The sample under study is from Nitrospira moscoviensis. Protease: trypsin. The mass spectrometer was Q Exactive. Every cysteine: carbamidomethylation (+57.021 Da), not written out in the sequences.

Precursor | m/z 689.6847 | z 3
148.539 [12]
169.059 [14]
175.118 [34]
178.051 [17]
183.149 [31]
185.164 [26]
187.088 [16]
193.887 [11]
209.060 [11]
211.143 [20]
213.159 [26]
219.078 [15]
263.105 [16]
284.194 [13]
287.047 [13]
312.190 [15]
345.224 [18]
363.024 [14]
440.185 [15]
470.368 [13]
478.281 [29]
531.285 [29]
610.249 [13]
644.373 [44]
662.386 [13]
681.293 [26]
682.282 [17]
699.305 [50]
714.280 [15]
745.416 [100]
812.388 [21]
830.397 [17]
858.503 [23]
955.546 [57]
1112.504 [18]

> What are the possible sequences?
NTHSSTAIEGNPLTLEQVR (99%)

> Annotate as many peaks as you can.
175.118 -> y1 | 183.149 -> int(PL-CO) | 211.143 -> int(PL) | 312.190 -> int(PLT) | 440.185 -> b4 | 478.281 -> y8 2+ | 531.285 -> y4 | 610.249 -> b6-H2O | 644.373 -> y5 | 681.293 -> b7-H2O | 682.282 -> b7-NH3 | 699.305 -> b7 | 745.416 -> y6 | 812.388 -> b8 | 858.503 -> y7 | 955.546 -> y8 | 1112.504 -> b11

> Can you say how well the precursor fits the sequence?
Expected m/z 689.6870; deviation -3.4 ppm.

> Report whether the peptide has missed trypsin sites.
None.